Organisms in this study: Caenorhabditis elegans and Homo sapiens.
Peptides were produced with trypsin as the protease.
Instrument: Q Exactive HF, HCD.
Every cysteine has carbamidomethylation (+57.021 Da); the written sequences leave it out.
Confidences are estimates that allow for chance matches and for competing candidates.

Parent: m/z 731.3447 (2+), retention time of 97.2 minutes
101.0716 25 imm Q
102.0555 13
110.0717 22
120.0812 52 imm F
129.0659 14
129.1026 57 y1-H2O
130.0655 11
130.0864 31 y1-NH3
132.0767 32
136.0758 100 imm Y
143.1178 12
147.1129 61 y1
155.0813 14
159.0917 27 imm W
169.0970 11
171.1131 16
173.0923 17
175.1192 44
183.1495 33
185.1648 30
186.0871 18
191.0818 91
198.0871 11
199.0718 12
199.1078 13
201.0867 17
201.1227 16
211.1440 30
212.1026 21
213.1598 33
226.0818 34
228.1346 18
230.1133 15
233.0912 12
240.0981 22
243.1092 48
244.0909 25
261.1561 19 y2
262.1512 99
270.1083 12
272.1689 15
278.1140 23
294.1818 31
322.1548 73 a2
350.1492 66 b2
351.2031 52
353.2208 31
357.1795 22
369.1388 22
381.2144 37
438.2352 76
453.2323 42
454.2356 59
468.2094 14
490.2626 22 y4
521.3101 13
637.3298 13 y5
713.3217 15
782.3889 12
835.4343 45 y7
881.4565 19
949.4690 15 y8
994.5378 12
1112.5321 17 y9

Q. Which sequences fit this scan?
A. YWYNPTFTQNK, very strong

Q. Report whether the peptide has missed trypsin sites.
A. None present.